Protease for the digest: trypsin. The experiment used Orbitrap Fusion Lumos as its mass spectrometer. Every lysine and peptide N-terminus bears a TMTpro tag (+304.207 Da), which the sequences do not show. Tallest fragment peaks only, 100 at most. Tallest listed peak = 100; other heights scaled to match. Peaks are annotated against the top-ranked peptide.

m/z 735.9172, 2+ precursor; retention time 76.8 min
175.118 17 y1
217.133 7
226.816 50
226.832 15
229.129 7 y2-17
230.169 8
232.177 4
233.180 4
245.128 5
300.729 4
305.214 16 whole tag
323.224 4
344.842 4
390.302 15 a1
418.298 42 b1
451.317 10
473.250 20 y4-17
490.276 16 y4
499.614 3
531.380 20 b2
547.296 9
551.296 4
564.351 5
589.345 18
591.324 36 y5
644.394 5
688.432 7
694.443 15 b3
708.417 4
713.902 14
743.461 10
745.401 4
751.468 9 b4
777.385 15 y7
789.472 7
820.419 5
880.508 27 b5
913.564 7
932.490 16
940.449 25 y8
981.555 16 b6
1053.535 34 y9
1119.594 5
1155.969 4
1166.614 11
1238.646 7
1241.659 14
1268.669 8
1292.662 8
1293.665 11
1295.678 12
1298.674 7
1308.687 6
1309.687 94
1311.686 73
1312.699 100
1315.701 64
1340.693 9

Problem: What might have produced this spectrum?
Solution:
1. LLYGETPFAR, near certain

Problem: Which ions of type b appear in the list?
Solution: b1, b2, b3, b4, b5 and b6.

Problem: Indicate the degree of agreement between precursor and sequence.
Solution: The m/z should be 735.9174 in theory, so the error is -0.3 ppm.